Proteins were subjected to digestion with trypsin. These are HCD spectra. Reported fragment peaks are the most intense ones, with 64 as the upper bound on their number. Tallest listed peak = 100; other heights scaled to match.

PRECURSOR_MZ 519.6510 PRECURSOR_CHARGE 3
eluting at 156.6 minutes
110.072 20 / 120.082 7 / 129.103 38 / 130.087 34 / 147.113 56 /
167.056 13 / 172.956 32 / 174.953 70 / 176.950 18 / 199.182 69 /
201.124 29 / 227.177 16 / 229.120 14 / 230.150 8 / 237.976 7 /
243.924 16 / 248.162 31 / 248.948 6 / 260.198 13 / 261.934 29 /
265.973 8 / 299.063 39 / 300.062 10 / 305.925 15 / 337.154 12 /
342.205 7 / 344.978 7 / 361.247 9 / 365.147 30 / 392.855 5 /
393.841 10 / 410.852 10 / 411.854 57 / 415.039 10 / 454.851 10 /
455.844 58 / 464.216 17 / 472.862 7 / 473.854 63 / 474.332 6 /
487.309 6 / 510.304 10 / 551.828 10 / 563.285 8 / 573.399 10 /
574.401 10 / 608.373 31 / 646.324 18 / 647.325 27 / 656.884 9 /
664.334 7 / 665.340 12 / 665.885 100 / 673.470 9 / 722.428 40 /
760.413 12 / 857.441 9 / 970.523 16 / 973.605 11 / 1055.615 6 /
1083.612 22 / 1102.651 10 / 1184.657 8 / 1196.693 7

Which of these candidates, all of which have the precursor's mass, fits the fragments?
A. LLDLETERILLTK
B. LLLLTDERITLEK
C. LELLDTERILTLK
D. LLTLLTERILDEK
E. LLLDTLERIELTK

Select A (LLDLETERILLTK). A count of matched b and y ions gives 16 for A, 4 for B, 10 for C, 4 for D and 9 for E.

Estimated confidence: secure, 98%
Explained peaks: 129.103 [y1-H2O+], 130.087 [y1-NH3+], 147.113 [y1+], 199.182 [a2+], 227.177 [b2+], 230.150 [y2-H2O+], 248.162 [y2+], 342.205 [b3+], 361.247 [y3+], 474.332 [y4+], 487.309 [y8++], 551.828 [y9++], 608.373 [y10++], 656.884 [y11-H2O++], 665.885 [y11++], 722.428 [y12++], 970.523 [b8+], 973.605 [y8+], 1055.615 [a9+], 1083.612 [b9+], 1102.651 [y9+], 1196.693 [b10+]